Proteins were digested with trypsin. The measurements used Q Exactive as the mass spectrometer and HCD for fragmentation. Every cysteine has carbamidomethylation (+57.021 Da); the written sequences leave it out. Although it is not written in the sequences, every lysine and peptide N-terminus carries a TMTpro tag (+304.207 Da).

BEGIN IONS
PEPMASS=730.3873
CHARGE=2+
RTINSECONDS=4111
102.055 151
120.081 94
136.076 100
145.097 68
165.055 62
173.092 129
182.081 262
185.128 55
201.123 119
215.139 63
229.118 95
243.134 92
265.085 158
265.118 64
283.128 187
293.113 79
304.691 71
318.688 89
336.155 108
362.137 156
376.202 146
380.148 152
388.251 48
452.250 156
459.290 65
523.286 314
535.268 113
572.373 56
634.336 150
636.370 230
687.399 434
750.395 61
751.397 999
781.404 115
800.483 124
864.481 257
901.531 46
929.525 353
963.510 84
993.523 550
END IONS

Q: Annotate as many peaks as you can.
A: y1 (182.081), y2 (283.128), b1 (452.250), b2 (523.286), b3 (636.370), b4 (751.397), b5 (864.481), b6 (993.523), y2-H2O (265.118), y3-H2O (336.155), b2-CH4SO (459.290), b3-CH4SO (572.373), b4-CH4SO (687.399), b5-CH4SO (800.483), b6-CH4SO (929.525), internal AT-CO (145.097), internal AT (173.092), internal AL (185.128), internal LD-CO (201.123), internal IE-CO (215.139), internal LD (229.118), internal IE (243.134), imm. E (102.055), imm. Y (136.076)

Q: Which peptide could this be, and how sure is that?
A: M(ox)ALDIEIATY (confidence 0.99)

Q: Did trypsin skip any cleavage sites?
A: No.

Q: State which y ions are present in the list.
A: y1 and y2.

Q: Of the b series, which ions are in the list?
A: b1, b2, b3, b4, b5 and b6.

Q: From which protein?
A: Vimentin (VIM, P08670), residues 391 to 400; number of other genes with the same peptide: 1.